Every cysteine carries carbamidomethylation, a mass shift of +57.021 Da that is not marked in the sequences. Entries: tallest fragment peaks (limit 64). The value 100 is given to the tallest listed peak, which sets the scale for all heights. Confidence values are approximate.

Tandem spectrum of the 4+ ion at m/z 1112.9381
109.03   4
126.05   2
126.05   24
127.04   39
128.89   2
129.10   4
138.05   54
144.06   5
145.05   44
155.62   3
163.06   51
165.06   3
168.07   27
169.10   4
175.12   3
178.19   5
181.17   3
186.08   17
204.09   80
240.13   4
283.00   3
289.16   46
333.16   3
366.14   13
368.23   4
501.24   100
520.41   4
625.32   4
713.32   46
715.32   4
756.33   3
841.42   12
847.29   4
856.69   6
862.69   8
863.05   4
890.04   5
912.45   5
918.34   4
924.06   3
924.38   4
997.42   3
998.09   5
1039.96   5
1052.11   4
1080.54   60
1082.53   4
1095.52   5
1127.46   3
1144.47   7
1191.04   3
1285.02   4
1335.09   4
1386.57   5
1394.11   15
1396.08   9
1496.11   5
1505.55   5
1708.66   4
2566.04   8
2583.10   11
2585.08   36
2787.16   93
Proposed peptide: DSEAFCHAN[Glycan:HexNAc2Hex9]CSGPAPAAKPDPDGGR
ID confidence: 0.90
Alternatives: none close
Modified residues: an N-glycan of composition HexNAc2Hex9 on N9
Formula: C175H274N36O94S2
Error: +0.5 ppm
Intensity explained: 61%
Assignments: y5 501.24, Y1 2787.16, oxonium HexNAc 204.09, y11 1080.54, oxonium HexNAc fragment 138.05, y7 713.32, y3 289.16, oxonium HexNAc-2H2O 168.07, oxonium HexNAc-H2O 186.08, oxonium HexHexNAc 366.14, y8 841.42, oxonium HexNAc fragment 144.06, y9 912.45, b8 918.34, int. PA 169.10, int. APA 240.13, b7 847.29, int. PAAK 368.23, Y2^3 997.42, y1 175.12

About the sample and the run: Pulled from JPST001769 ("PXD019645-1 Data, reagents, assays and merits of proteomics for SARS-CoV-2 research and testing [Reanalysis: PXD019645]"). Digest: trypsin. Instrument: Orbitrap Fusion Lumos.